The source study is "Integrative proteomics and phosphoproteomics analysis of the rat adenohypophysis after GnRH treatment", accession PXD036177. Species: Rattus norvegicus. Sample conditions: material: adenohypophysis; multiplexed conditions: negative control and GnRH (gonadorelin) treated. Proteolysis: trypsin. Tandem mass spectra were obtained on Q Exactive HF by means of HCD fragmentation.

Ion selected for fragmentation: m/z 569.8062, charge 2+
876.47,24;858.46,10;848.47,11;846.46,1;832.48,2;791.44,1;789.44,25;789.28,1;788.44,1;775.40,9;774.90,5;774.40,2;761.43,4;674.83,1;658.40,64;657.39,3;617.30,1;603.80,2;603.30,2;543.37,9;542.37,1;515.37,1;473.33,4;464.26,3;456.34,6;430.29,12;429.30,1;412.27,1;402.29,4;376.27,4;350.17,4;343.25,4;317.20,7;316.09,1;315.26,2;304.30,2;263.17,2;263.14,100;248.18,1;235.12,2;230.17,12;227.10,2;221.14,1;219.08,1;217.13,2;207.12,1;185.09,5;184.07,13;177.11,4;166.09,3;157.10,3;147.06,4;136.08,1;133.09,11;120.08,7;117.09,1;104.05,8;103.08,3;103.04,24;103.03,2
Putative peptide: [+229.1629]-SILDMSPF
Assignment confidence: 0.99
Other possibilities: -
Calculated monoisotopic mass: 1137.5943 Da | Precursor error: +3.1 ppm | Matched intensity: 69% | Backbone bonds with an ion: 7 of 7 | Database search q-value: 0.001 | Source protein: H(+)/Cl(-) exchange transporter 3 (Clcn3, P51792) | Position in protein: 753-760 | Termini: one end was not made by the enzyme | Order not shown by the fragments: none
Peak assignments: 166.09 = y1; 263.14 = y2; 350.17 = y3; 317.20 = b1; 430.29 = b2; 543.37 = b3; 658.40 = b4; 789.44 = b5; 876.47 = b6; 412.27 = b2-H2O; 858.46 = b6-H2O; 402.29 = a2; 515.37 = a3; 848.47 = a6; 157.10 = internal SP-CO; 185.09 = internal SP; 104.05 = immonium M; 120.08 = immonium F; 230.17 = whole tag